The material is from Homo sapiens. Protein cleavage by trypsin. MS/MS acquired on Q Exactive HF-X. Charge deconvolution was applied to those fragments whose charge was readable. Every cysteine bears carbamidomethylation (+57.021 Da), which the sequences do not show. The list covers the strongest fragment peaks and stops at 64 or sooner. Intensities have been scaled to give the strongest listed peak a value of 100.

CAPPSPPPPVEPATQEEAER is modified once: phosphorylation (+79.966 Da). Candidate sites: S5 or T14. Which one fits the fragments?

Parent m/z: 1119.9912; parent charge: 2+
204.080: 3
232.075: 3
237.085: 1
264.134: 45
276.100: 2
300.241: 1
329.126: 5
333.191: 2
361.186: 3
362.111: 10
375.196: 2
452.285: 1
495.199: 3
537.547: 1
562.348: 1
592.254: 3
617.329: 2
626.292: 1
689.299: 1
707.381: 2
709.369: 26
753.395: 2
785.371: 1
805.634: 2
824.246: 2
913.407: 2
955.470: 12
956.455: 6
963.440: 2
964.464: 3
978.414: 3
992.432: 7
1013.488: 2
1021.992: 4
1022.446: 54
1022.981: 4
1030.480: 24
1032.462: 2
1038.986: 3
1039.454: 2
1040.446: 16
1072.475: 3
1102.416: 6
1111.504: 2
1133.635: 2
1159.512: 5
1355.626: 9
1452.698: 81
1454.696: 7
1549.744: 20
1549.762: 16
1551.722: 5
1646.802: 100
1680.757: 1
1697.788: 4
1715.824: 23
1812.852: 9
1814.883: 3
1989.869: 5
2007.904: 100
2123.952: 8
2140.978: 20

Checked against y9 at 1030.480, y13 at 1452.698 and y15 at 1646.802: S5 fits, no fit for T14. The peptide is CAPPS[Phospho]PPPPVEPATQEEAER; the site is S5.

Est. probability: 99%
Ions assigned: {"a2": 204.080, "b2": 232.075, "b3": 329.126, "internal PPS[Phospho]": 362.111, "y3": 375.196, "b5-H3PO4": 495.199, "b6-H3PO4": 592.254, "internal PPPPVE": 617.329, "b7-H3PO4": 689.299, "y18-H3PO4^2+": 955.470, "y9": 1030.480, "b11-H3PO4": 1111.504, "y10": 1159.512, "y12": 1355.626, "y13": 1452.698, "y14": 1549.744, "y15": 1646.802, "y16-H3PO4": 1715.824, "y17-H3PO4": 1812.852, "y18-H2O": 1989.869, "y18": 2007.904}